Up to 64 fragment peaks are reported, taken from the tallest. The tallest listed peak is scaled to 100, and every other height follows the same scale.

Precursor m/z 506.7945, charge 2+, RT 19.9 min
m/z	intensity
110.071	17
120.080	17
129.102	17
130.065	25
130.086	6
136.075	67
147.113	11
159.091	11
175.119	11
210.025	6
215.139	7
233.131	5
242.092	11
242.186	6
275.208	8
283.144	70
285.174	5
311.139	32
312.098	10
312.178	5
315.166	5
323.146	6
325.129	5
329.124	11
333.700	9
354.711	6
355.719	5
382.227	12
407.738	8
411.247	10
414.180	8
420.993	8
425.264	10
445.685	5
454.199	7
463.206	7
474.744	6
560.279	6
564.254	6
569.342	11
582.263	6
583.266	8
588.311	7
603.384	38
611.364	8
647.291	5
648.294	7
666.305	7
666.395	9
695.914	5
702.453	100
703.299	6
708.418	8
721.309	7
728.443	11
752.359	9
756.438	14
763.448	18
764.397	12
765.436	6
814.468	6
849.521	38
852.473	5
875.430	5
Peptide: YFVSQLKK, high, 98%
Mods: none
Error: -0.9 ppm
Bonds covered: 5 of 7
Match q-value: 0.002
From protein: Large ribosomal subunit protein eL20 (RPL18A, Q02543)
Fragment matches:
| m/z | ion |
|---|---|
| 702.45 | y6 |
| 283.14 | a2 |
| 136.08 | immonium Y |
| 603.38 | y5 |
| 849.52 | y7 |
| 311.14 | b2 |
| 120.08 | immonium F |
| 129.10 | y1-H2O |
| 147.11 | y1 |
| 425.26 | y7^2 |
| 275.21 | y2 |
| 130.09 | y1-NH3 |
| 242.19 | LK internal |
| 315.17 | VSQ internal |

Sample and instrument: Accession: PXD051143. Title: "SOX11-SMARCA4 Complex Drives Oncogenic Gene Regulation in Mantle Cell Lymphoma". This one is from Homo sapiens. Peptides were generated by digestion with trypsin. Acquisition: HCD on Orbitrap Fusion Lumos.